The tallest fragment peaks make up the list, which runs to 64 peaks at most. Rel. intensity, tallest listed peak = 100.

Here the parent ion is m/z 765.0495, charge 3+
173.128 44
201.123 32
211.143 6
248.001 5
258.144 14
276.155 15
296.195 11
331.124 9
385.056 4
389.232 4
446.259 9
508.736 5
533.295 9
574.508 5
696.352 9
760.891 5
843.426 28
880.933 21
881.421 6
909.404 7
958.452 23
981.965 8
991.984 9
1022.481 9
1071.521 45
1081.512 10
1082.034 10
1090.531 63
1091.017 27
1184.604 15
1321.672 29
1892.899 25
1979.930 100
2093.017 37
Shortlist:
#1 ISLSDQEAQHLLDFYSGLEK, probability 99%
Calculated monoisotopic mass: 2292.1274 Da | Precursor error: -0.3 ppm | Explained intensity: 86% | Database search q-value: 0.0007 | Taxon: Flavobacterium johnsoniae
Ion assignments: {"y2": 276.155, "y3": 389.232, "y4": 446.259, "y5": 533.295, "y6": 696.352, "y7": 843.426, "y8": 958.452, "y9": 1071.521, "y10": 1184.604, "y11": 1321.672, "y13^2+": 760.891, "y16": 1892.899, "y17": 1979.930, "y18": 2093.017, "y19^2+": 1090.531, "b2": 201.123, "b15^2+": 880.933, "y2-18": 258.144, "y17-17^2+": 981.965, "y19-18^2+": 1081.512, "b3-18": 296.195, "a2": 173.128, "int SDQ": 331.124}

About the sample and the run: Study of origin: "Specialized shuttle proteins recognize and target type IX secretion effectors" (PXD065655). The analysed material came from Flavobacterium johnsoniae. The sample was digested using trypsin. MS instrument: Q Exactive Plus. Multiply charged fragments may be listed at their singly charged m/z, since the data were charge-deconvoluted.